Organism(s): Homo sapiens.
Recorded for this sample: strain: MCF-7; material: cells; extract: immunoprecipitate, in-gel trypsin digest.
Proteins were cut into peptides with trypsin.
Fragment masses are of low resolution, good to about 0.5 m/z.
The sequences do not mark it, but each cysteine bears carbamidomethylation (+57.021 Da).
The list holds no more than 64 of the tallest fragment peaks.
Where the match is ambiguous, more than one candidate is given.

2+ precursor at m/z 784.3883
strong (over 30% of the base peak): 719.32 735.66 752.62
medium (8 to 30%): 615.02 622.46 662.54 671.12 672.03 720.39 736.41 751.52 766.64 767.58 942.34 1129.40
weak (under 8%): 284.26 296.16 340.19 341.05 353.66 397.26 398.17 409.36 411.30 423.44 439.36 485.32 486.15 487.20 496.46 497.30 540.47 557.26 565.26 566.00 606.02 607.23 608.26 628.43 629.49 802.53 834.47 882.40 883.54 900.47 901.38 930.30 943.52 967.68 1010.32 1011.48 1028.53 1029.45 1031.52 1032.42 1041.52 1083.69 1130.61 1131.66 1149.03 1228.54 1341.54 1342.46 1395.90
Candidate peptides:
1. ILIVTQT[Phospho]PHYM[Oxidation]R (confident, 98%)
Elemental formula: C67H111N18O21PS
Calculated monoisotopic mass: 1566.7630 Da
Error: -0.6 ppm
Bond coverage: 7 of 11
Protein's organism: Homo sapiens
Neutral mass: 1566.762 Da
Stretches of unproven order: P8-H9, Y10-R12
Matched peaks:
  735.66 p-H3PO4^2+
  719.32 y5
  751.52 b7-H3PO4
  622.46 y4 or y10-H3PO4^2+
  671.12 y10^2+
  720.39 y5 iso1
  1129.40 y8
  615.02 y9^2+ or b10-H2O^2+
  662.54 y10-H2O^2+
  900.47 y6
  485.32 y3
  340.19 b3
  1011.48 y7-NH3
  802.53 y6-H3PO4
  882.40 y6-H2O
  1031.52 y8-H3PO4
  1083.69 b9
  565.26 y8^2+
  1010.32 y7-H2O
  1028.53 y7
  930.30 y7-H3PO4
  411.30 a4
  540.47 b5
  1032.42 y8-H3PO4 iso1
  1341.54 y10
  439.36 b4
  883.54 y6-H2O iso1
  1029.45 y7 iso1
  901.38 y6 iso1